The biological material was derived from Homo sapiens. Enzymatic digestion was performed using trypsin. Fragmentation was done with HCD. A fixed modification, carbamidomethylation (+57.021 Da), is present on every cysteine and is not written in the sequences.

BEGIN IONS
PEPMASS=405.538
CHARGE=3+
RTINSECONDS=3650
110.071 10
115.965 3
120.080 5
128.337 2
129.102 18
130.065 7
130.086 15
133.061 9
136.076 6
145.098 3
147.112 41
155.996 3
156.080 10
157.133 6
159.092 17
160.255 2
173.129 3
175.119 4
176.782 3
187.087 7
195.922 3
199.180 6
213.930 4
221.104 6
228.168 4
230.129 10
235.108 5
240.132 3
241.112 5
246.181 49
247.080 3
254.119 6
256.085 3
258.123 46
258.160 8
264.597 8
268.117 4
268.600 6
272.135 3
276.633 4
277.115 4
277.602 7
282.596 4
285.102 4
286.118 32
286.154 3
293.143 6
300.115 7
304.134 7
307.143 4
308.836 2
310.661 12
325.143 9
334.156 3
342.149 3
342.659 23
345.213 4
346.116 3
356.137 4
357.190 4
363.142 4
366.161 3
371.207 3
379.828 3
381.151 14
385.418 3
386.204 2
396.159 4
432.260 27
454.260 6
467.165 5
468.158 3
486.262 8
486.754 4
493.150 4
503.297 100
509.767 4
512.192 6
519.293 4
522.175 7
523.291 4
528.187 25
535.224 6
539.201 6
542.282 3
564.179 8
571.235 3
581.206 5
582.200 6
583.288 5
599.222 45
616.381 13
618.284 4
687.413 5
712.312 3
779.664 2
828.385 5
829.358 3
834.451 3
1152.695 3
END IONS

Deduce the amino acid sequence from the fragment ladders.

The precursor at m/z 405.538, charge 3+, has a neutral mass of 1213.592 Da.

Beginning at water plus a proton (19.018), read the y ions from the C-terminus:
y1 147.112: +128.094 = K
y2 246.181: +99.069 = V
y3 432.260: +186.079 = W
y4 503.297: +71.037 = A
y5 616.381: +113.084 = L/I
y6 687.413: +71.032 = A
y7 834.451: +147.038 = M(+15.99)
Beyond the last y ion, up to the whole peptide (MH+): 380.15 = a gap (residues unknown)

For the b series, read from the N-terminus and start from a proton (1.007):
b(n) 381.151: +380.144 = a gap (residues unknown)
b(n) 528.187: +147.036 = M(+15.99)
b(n) 599.222: +71.035 = A
b(n) 712.312: +113.090 = L/I

Partial sequence: <380.144>M(+15.99)ALAWVK. Each L may be isoleucine.

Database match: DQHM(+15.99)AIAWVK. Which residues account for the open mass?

380.144 = DQH (calculated 380.144)
Calculated mass 1213.591 Da; observed 1213.592 Da.

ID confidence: 99%
Annotation:
- 503.297: y4
- 246.181: y2
- 258.123: internal AW
- 599.222: b5
- 147.112: y1
- 432.260: y3
- 528.187: b4
- 129.102: y1-H2O
- 159.092: imm W
- 130.086: y1-NH3
- 381.151: b3
- 616.381: y5
- 110.071: imm H
- 230.129: internal AW-CO
- 486.262: y8++
- 258.160: internal WV-CO
- 264.597: b4++
- 300.115: b5++
- 582.200: b5-NH3
- 454.260: y8-CH4SO++
- 535.224: b5-CH4SO
- 687.413: y6
- 581.206: b5-H2O
- 357.190: internal AWV
- 356.137: internal HM(+15.99)A
- 363.142: b3-H2O
- 285.102: internal HM(+15.99)
- 286.154: internal WV
- 834.451: y7
- 712.312: b6
- 371.207: internal IAW
- 256.085: b4-NH3++